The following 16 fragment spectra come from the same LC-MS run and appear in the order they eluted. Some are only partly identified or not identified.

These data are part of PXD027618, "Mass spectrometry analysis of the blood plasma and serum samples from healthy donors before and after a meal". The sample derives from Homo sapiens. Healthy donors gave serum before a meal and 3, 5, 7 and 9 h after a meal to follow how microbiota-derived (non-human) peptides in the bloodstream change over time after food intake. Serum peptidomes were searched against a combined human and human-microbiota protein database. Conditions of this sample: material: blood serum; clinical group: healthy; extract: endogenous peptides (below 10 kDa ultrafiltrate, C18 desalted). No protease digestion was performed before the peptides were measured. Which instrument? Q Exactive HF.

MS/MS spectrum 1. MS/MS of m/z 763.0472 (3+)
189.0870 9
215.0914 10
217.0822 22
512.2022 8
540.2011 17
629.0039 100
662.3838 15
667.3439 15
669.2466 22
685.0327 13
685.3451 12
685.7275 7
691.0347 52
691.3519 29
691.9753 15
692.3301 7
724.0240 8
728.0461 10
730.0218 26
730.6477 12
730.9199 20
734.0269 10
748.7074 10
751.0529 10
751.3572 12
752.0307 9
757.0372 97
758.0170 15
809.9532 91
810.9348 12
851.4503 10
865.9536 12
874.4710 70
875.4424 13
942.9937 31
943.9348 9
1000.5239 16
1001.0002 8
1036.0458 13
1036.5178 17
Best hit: SEADHEGTHSTKRGHAKSRPV - 90%
Monoisotopic mass: 2286.1214 Da
Mass error: -0.7 ppm
Observed mass: 2286.120 Da
Order taken from the database: S1-E2, G7-T8, S10-V21
Interpreted peaks: y12++ at 662.3838, y13++ at 730.9199, y15++ at 809.9532, y16++ at 874.4710, y17++ at 942.9937, y18++ at 1000.5239, y18+++ at 667.3439, y19++ at 1036.0458, b2+ at 217.0822, b5+ at 540.2011, b6+ at 669.2466, y16-NH3++ at 865.9536, a2+ at 189.0870, p-H2O+++ at 757.0372

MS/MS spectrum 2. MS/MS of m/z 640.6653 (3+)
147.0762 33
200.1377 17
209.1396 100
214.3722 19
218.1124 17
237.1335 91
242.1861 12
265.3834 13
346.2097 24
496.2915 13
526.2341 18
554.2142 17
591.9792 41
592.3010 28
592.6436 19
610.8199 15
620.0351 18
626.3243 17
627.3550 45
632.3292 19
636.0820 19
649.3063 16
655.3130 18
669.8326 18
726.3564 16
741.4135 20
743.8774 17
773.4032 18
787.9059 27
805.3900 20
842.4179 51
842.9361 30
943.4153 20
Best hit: HVSDDMKTHKNPALKAQ - 90%
Monoisotopic mass: 1918.9683 Da
Mass error: +3.0 ppm
Observed mass: 1918.974 Da
Order taken from the database: H1-V2, S3-D5, M6-H9, N11-L14
Interpreted peaks: y1+ at 147.0762, y2+ at 218.1124, y3+ at 346.2097, y7+ at 741.4135, y15++ at 842.4179, b2+ at 237.1335, b5+ at 554.2142, b9++ at 526.2341, b14++ at 787.9059, b15-H2O++ at 842.9361, a2+ at 209.1396, internal KA at 200.1377, internal LK at 242.1861

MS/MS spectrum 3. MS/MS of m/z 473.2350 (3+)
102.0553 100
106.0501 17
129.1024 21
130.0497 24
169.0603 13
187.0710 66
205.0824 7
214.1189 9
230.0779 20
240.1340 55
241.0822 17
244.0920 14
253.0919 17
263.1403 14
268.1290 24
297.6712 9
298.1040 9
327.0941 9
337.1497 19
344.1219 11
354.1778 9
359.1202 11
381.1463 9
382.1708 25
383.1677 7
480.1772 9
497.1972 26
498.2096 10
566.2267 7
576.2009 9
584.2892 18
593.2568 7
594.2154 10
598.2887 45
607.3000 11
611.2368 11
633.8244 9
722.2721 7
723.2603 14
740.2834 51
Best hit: no peptide assigned
Observed mass: 1416.683 Da

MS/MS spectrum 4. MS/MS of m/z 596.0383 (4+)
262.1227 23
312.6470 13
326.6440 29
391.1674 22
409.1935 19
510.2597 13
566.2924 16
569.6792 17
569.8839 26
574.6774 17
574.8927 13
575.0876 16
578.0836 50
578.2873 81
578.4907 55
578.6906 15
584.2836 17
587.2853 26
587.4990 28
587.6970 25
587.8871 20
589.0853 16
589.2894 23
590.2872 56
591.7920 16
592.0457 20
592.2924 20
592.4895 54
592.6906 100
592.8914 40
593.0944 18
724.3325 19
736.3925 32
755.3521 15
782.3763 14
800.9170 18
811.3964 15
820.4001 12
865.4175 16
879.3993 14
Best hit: RDHNEEEGEETGLRDEKPIK - 90%
Monoisotopic mass: 2380.1255 Da
Mass error: -0.6 ppm
Observed mass: 2380.124 Da
Order taken from the database: R1-H3, G8-K20
Interpreted peaks: y13++ at 736.3925, y14++ at 800.9170, y15++ at 865.4175, b3+ at 409.1935, b4++ at 262.1227, b5++ at 326.6440, b6++ at 391.1674, p-NH3++++ at 591.7920, p-NH3++++ iso1 at 592.0457, p-NH3++++ iso2 at 592.2924

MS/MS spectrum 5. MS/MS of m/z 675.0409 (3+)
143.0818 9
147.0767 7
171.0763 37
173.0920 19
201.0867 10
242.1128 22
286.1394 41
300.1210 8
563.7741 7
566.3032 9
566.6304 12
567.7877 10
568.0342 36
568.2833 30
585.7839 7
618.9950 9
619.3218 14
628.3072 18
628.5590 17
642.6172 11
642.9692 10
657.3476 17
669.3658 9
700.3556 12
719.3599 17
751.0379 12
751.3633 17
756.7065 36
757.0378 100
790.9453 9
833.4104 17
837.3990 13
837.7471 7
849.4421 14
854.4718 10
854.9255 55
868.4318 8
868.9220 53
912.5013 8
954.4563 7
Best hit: AEIEKFDKSKLKKTETQ - 90%
Monoisotopic mass: 2022.0997 Da
Mass error: +0.6 ppm
Observed mass: 2022.101 Da
Order taken from the database: A1-E2, I3-E4, K5-D7, K8-T16
Interpreted peaks: y1+ at 147.0767, y13++ at 790.9453, b2+ at 201.0867, b7+ at 833.4104, b6-H2O+ at 700.3556, a2+ at 173.0920, p-NH3+++ at 669.3658

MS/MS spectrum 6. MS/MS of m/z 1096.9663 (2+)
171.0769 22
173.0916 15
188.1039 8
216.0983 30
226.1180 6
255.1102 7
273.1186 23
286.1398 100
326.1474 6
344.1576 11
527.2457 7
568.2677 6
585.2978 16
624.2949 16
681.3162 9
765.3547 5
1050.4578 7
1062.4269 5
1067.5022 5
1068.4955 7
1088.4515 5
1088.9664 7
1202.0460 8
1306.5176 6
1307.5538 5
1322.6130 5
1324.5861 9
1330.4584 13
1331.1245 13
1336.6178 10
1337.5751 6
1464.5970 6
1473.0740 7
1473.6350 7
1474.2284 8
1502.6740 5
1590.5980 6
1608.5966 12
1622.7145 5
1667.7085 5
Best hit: GMKDDKEEEEDGTGSPQLNN - 60%
Observed mass: 2191.918 Da
Interpreted peaks: y5+ at 585.2978, b9+ at 1062.4269, b11+ at 1306.5176, b13+ at 1464.5970, y5-NH3+ at 568.2677, b15-H2O+ at 1590.5980, p-NH3++ at 1088.4515

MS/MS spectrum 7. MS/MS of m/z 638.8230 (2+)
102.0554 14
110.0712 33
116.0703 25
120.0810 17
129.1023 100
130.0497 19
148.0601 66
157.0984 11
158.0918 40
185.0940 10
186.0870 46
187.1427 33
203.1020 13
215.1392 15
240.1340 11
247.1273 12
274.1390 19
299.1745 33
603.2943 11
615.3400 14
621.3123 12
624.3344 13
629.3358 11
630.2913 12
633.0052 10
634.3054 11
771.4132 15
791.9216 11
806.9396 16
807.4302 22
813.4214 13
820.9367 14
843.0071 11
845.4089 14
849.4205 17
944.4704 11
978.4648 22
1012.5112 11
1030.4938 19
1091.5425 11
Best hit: NALESKTAASGVE - 99%
Monoisotopic mass: 1275.6307 Da
Mass error: +0.6 ppm
Observed mass: 1275.631 Da
Order taken from the database: N1-A2, S5-K6, T7-G11
Interpreted peaks: y1+ at 148.0601, y2+ at 247.1273, y7+ at 634.3054, y9+ at 849.4205, y10+ at 978.4648, y11+ at 1091.5425, b2+ at 186.0870, b3+ at 299.1745, y1-H2O+ at 130.0497, b11-H2O+ at 1012.5112, a2+ at 158.0918, immonium E at 102.0554

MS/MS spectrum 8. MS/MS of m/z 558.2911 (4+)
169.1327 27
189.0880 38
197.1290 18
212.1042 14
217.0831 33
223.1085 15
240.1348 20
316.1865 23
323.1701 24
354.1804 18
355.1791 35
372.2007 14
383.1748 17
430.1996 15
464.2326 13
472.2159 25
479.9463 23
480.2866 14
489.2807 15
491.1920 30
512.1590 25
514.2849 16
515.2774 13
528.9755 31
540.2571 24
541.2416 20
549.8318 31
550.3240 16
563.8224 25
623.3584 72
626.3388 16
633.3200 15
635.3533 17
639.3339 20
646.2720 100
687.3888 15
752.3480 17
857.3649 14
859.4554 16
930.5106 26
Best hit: SEEKGDPNKPSGFRSVKAPVT - 90%
Monoisotopic mass: 2229.1390 Da
Mass error: -1.6 ppm
Observed mass: 2229.135 Da
Order taken from the database: S1-E2, E3-D6, P7-N8, P10-A18, P19-T21
Interpreted peaks: y3+ at 316.1865, y12++ at 623.3584, y13++ at 687.3888, y15+++ at 528.9755, b2+ at 217.0831, b6+ at 646.2720, b8+ at 857.3649, a2+ at 189.0880

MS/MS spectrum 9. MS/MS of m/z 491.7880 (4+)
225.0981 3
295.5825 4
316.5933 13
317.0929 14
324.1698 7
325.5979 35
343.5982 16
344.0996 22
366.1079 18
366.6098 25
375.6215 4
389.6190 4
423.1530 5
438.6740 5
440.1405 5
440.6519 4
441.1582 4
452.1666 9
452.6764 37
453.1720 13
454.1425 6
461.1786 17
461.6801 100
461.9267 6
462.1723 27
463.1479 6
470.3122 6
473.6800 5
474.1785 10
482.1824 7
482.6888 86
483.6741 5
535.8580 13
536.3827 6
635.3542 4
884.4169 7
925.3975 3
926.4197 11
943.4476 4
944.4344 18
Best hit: HSVPDSSALPTKRKTVKL - 60%
Observed mass: 1963.123 Da
Interpreted peaks: y9++ at 535.8580, b2+ at 225.0981, b3+ at 324.1698

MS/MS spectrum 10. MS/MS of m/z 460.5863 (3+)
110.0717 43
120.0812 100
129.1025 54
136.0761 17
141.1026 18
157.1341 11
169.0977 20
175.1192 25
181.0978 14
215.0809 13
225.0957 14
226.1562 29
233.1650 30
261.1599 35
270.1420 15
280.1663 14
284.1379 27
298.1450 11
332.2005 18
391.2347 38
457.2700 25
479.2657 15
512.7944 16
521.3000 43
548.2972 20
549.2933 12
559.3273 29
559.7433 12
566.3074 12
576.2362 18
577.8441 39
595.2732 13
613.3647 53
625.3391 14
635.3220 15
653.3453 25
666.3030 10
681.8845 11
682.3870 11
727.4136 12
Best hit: RGPPASSPAPAPKF - 90%
Monoisotopic mass: 1378.7357 Da
Mass error: +1.0 ppm
Observed mass: 1378.737 Da
Order taken from the database: R1-A5, P8-A9, P10-A11, P12-F14
Interpreted peaks: y3+ at 391.2347, y5+ at 559.3273, y5++ at 280.1663, y7+ at 727.4136, b5+ at 479.2657, b6+ at 566.3074, b7+ at 653.3453, b6-H2O+ at 548.2972, b7-H2O+ at 635.3220, a7+ at 625.3391, immonium F at 120.0812

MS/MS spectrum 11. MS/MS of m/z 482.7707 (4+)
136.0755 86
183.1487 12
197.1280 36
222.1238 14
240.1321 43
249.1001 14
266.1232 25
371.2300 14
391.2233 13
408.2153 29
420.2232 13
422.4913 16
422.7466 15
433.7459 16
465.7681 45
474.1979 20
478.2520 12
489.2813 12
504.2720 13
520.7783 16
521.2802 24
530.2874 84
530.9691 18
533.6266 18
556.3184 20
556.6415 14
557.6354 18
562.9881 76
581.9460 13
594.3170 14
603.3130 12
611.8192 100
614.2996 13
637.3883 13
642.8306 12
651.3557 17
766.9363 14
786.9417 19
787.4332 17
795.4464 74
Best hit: HQKISSGKSSPFKVSPLT - 90%
Monoisotopic mass: 1927.0527 Da
Mass error: +0.5 ppm
Observed mass: 1927.054 Da
Order taken from the database: H1-Q2, K3-K8, P11-S15, P16-T18
Interpreted peaks: b2+ at 266.1232, b8++ at 433.7459, b10++ at 520.7783, b15+++ at 533.6266, b2-NH3+ at 249.1001

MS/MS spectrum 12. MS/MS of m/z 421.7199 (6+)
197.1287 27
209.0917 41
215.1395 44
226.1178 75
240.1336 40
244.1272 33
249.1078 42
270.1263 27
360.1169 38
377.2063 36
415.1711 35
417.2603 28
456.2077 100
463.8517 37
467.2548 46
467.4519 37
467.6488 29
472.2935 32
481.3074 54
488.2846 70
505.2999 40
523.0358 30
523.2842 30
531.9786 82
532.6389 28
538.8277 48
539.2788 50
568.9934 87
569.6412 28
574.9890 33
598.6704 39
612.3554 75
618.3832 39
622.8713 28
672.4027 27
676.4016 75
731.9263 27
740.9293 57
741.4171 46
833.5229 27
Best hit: [+42.0106]-SDKPDM[+15.9949]AEIEKFDKSKLKKTE - 98%
Monoisotopic mass: 2524.2731 Da
Mass error: +1.1 ppm
Observed mass: 2524.276 Da
Order taken from the database: S1-M6, S15-K16, T20-E21
Interpreted peaks: y2+ at 249.1078, y3+ at 377.2063, y4+ at 505.2999, y5+ at 618.3832, y7+ at 833.5229, y7++ at 417.2603, y8++ at 481.3074, y9++ at 538.8277, y10++ at 612.3554, y11++ at 676.4016, y12++ at 740.9293, y13+++ at 531.9786, y14+++ at 574.9890, y15+++ at 598.6704, y8-H2O++ at 472.2935, y12-H2O++ at 731.9263, internal DKPD at 456.2077

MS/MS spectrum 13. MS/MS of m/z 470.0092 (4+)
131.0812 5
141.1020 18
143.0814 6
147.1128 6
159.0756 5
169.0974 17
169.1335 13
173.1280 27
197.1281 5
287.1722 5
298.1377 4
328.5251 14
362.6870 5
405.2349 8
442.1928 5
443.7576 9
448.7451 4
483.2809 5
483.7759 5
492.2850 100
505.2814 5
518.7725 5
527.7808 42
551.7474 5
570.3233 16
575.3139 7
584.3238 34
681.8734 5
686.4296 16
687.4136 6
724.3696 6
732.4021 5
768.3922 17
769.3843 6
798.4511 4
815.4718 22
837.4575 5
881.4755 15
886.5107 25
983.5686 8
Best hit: SIAAATGFVKKDQLGKNE - 60%
Observed mass: 1876.008 Da
Interpreted peaks: y12++ at 681.8734, y13++ at 732.4021, a2+ at 173.1280
Apparently also in the isolation window: SAKPTKPAASDLPVPAEGVRNIK (5+), giving y1+ at 147.1128, b2+ at 159.0756, b3+ at 287.1722, y6+ at 686.4296, y7+ at 815.4718, y8+ at 886.5107, y9+ at 983.5686

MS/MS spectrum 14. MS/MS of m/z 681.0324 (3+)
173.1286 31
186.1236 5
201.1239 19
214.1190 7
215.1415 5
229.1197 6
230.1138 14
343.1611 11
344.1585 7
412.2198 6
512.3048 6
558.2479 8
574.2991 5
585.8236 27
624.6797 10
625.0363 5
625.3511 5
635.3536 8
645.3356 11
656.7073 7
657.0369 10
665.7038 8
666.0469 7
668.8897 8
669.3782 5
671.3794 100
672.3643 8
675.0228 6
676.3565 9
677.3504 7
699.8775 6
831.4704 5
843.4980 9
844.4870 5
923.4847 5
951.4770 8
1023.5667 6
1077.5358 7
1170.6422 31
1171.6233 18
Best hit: TVTQNVEVPETPKASKALE - 90%
Monoisotopic mass: 2040.0739 Da
Mass error: +0.7 ppm
Observed mass: 2040.075 Da
Order taken from the database: T1-V2, T3-V6, P9-T11, P12-E19
Interpreted peaks: y8+ at 843.4980, y11+ at 1170.6422, y11++ at 585.8236, y12++ at 635.3536, y13++ at 699.8775, b2+ at 201.1239, b4-H2O+ at 412.2198, b9-NH3+ at 951.4770, a2+ at 173.1286, p-H2O+++ at 675.0228, internal NVE at 343.1611, internal TQN at 344.1585

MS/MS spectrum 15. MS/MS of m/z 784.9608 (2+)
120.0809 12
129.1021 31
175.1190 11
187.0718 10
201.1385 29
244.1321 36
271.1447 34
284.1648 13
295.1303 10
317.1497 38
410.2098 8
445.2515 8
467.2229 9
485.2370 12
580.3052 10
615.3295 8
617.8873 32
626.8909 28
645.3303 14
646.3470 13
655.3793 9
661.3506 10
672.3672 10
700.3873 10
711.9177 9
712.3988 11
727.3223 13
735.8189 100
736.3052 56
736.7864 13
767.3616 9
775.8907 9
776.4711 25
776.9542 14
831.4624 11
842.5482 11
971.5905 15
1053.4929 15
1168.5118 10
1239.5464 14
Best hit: [+42.0106]-AGLNSLEAVKRKIQ - 90%
Monoisotopic mass: 1567.9046 Da
Mass error: +1.6 ppm
Observed mass: 1567.907 Da
Order taken from the database: A1-L3, N4-S5, A8-K12
Interpreted peaks: y7+ at 842.5482, y8+ at 971.5905, b3+ at 284.1648, b5+ at 485.2370, b12++ at 655.3793, b13++ at 711.9177, b5-H2O+ at 467.2229, b6-H2O+ at 580.3052

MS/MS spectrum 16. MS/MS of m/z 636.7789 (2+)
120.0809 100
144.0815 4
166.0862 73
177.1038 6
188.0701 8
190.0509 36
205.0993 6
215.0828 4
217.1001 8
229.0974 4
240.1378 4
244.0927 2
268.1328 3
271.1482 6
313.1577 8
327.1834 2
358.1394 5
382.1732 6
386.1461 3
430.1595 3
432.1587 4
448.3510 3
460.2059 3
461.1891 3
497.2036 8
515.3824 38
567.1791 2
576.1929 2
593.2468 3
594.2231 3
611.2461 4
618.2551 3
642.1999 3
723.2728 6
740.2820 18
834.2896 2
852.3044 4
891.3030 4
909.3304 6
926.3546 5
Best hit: none found
Observed mass: 1271.543 Da